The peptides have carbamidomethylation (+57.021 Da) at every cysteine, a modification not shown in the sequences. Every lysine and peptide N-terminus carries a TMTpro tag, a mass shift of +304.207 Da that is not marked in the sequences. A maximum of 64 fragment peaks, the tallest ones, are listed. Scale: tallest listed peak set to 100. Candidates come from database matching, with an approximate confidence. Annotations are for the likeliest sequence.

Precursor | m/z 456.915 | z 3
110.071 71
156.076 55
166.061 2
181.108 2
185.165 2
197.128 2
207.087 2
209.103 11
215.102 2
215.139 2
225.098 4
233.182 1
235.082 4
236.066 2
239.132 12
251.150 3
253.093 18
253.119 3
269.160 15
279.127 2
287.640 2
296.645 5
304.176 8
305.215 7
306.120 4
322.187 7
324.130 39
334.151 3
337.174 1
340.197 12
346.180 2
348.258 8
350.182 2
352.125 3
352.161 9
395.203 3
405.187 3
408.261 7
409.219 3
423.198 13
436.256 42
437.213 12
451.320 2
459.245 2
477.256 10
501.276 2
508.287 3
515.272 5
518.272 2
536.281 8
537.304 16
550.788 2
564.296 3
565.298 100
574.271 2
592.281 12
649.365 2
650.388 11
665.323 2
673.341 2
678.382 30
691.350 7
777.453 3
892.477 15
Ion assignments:
mz,ion
565.298,b2
110.071,imm. H
156.076,y1
436.256,b1
324.130,int(DHA)
678.382,b3
253.093,int(DH)
537.304,a2
892.477,b5
269.160,y2
423.198,int(VDHA)
340.197,y3
437.213,int(DHAL)
239.132,y4 2+
592.281,y5
209.103,int(HA)
650.388,a3
477.256,y4
352.161,int(VDH)
691.350,y6
408.261,a1
322.187,y3-H2O
305.215,cleaved tag
296.645,y5 2+
515.272,b6 2+
225.098,int(DH-CO)
251.150,y2-H2O
777.453,b4
181.108,int(HA-CO)
215.102,int(VD)
287.640,y5-H2O 2+
574.271,y5-H2O
346.180,y6 2+
550.788,b7 2+
673.341,y6-H2O
459.245,y4-H2O
337.174,y6-H2O 2+
Peptide matches:
#1 MEIVDHALH: 99%
Elemental formula: C54[13C]7H98N14[15N]2O17S; Intensity explained: 87%; Cleavages seen: 8 of 8; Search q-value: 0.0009; Source protein: Catenin delta-1 (CTNND1, O60716); Species: Homo sapiens; Peptide ends: one end was not made by the enzyme; Residues whose order the peaks leave open: none

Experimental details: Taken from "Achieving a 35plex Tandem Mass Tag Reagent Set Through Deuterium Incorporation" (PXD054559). The analysed material came from Homo sapiens. Experimental condition: material: cells. The proteins had been digested by trypsin. Which fragmentation method? HCD.